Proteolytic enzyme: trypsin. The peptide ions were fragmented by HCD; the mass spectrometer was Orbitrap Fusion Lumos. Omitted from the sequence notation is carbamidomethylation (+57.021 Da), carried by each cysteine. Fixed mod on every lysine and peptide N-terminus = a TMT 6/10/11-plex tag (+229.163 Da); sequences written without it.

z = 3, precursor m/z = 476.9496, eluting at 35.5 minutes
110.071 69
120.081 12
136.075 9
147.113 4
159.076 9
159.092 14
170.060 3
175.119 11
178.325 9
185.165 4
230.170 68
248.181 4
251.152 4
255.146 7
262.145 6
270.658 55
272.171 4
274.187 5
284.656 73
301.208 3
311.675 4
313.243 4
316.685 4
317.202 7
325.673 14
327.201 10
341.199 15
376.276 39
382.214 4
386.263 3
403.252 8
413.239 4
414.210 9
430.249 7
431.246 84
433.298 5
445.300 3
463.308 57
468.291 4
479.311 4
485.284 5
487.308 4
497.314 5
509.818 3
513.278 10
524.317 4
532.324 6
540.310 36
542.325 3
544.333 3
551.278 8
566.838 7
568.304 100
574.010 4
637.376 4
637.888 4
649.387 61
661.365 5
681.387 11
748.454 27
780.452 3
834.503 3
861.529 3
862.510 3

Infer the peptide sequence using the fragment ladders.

The precursor at m/z 476.9496 with charge 3+ has a neutral mass of 1427.827 Da.

y series (read from the C-terminus; start 19.018, water plus a proton):
y1 376.276: +357.258 = K(+229.16)
y2 463.308: +87.032 = S
y3 649.387: +186.079 = W
y4 748.454: +99.067 = V
Interval from the last y ion to the full peptide (MH+): 680.38 = a gap that this step does not resolve

b series, read from the N-terminus, starting from a proton (1.007):
b1 317.202: +316.195 = S with the terminal +229.16
b2 431.246: +114.044 = N
b3 568.304: +137.058 = H
b4 681.387: +113.083 = L/I
b5 780.452: +99.065 = V
From the last b ion up to MH+ less water: 630.37 = a gap that this step does not resolve

The assignment is SNHLVWSK, and calculation gives its mass as 1427.829 Da. These steps cannot tell L from I.

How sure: almost certain
Explained peaks: 376.276 [y1], 463.308 [y2], 649.387 [y3], 748.454 [y4], 317.202 [b1], 431.246 [b2], 568.304 [b3], 284.656 [b3^2+], 681.387 [b4], 341.199 [b4^2+], 780.452 [b5], 445.300 [y2-H2O], 316.685 [y3-NH3^2+], 413.239 [b2-H2O], 551.278 [b3-NH3], 382.214 [b5-NH3^2+], 403.252 [a2], 540.310 [a3], 251.152 [HL internal], 110.071 [imm. H], 159.092 [imm. W], 230.170 [cleaved tag]